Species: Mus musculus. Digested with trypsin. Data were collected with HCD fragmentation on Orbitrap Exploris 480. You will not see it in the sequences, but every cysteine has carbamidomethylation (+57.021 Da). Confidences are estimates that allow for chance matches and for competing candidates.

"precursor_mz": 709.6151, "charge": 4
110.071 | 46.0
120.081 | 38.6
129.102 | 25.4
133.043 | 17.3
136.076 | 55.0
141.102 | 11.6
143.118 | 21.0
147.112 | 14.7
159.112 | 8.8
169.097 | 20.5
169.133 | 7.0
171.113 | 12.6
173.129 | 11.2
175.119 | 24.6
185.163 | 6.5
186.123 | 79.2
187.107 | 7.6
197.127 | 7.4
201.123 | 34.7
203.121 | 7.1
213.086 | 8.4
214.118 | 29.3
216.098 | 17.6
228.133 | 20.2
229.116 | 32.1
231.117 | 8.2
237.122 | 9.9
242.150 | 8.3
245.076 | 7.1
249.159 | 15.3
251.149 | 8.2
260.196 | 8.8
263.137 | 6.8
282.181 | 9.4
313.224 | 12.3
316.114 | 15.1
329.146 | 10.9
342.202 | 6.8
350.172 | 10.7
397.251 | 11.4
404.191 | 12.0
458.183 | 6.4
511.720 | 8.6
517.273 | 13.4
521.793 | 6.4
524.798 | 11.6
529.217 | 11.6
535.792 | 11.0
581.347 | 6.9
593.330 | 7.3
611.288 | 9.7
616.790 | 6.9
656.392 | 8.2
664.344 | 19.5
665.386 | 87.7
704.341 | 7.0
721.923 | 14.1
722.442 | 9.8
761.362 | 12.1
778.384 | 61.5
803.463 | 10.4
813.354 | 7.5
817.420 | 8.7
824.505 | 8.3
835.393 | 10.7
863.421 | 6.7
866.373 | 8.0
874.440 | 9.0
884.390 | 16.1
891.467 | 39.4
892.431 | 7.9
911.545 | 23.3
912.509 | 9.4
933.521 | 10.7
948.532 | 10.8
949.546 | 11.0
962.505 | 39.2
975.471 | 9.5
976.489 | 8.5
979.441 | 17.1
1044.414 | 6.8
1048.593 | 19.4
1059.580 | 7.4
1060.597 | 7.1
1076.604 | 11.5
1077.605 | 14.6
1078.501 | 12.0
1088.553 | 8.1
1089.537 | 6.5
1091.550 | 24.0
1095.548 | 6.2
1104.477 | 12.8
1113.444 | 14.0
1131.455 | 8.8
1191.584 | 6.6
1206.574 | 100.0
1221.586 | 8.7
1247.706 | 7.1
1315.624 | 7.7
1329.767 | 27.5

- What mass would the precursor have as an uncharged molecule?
  M = (m/z − 1.00728) × 4 = 2834.431 Da.

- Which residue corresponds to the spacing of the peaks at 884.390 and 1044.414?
  The observed gap, 160.024, agrees with the residue mass of cysteine (C) with carbamidomethylation, 160.031.

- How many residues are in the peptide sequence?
  The peptide is 25 residues long.

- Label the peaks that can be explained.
  - 110.071: imm(H)
- 129.102: y1-H2O
- 133.043: imm(C(cam))
- 136.076: imm(Y)
- 147.112: y1
- 201.123: a2
- 229.116: b2
- 260.196: y2
- 282.181: int(IPA)
- 350.172: int(SVY)
- 397.251: y3
- 524.798: y9++
- 581.347: y10++
- 656.392: y12-H2O++
- 665.386: y12++
- 721.923: y13++
- 803.463: y14++
- 813.354: b7
- 824.505: y7
- 866.373: b8-H2O
- 884.390: b8
- 911.545: y8
- 1044.414: b9
- 1048.593: y9
- 1113.444: b10-H2O
- 1131.455: b10
- 1329.767: y12

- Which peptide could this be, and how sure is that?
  {"VETVHCSACSVYIPALHSSVQLHLK": "99%"}

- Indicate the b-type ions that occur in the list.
  b2, b7, b8, b9 and b10.

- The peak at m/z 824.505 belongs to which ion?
  m/z 824.505 = y7; the last 7 residues (SVQLHLK), charge 1+.

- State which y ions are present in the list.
  y1, y2, y3, y7, y8, y9, y10, y12, y13 and y14.